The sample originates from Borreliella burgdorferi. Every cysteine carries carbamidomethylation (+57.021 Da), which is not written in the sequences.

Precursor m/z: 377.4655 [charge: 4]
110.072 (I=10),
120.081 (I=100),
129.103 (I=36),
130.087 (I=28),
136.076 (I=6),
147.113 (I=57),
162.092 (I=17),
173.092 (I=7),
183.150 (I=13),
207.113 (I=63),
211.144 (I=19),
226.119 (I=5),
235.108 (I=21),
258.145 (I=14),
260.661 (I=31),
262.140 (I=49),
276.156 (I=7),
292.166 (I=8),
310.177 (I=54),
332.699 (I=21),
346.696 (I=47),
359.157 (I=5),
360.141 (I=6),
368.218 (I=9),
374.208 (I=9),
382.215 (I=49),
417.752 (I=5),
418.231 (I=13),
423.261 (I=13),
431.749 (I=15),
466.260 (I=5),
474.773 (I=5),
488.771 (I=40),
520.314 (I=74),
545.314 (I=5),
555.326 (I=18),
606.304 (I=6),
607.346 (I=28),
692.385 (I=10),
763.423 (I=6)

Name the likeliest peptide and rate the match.
(+42.01)-LKFNQEGKPIYK
P(correct): 99%

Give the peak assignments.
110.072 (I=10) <none>,
120.081 (I=100) <immonium F>,
129.103 (I=36) <y1-H2O>,
130.087 (I=28) <y1-NH3>,
136.076 (I=6) <immonium Y>,
147.113 (I=57) <y1>,
162.092 (I=17) <none>,
173.092 (I=7) <none>,
183.150 (I=13) <none>,
207.113 (I=63) <none>,
211.144 (I=19) <none>,
226.119 (I=5) <none>,
235.108 (I=21) <none>,
258.145 (I=14) <none>,
260.661 (I=31) <y4++>,
262.140 (I=49) <none>,
276.156 (I=7) <none>,
292.166 (I=8) <y2-H2O>,
310.177 (I=54) <y2>,
332.699 (I=21) <none>,
346.696 (I=47) <none>,
359.157 (I=5) <none>,
360.141 (I=6) <none>,
368.218 (I=9) <none>,
374.208 (I=9) <internal PIY>,
382.215 (I=49) <none>,
417.752 (I=5) <none>,
418.231 (I=13) <none>,
423.261 (I=13) <y3>,
431.749 (I=15) <none>,
466.260 (I=5) <none>,
474.773 (I=5) <none>,
488.771 (I=40) <none>,
520.314 (I=74) <y4>,
545.314 (I=5) <b4>,
555.326 (I=18) <none>,
606.304 (I=6) <none>,
607.346 (I=28) <none>,
692.385 (I=10) <none>,
763.423 (I=6) <none>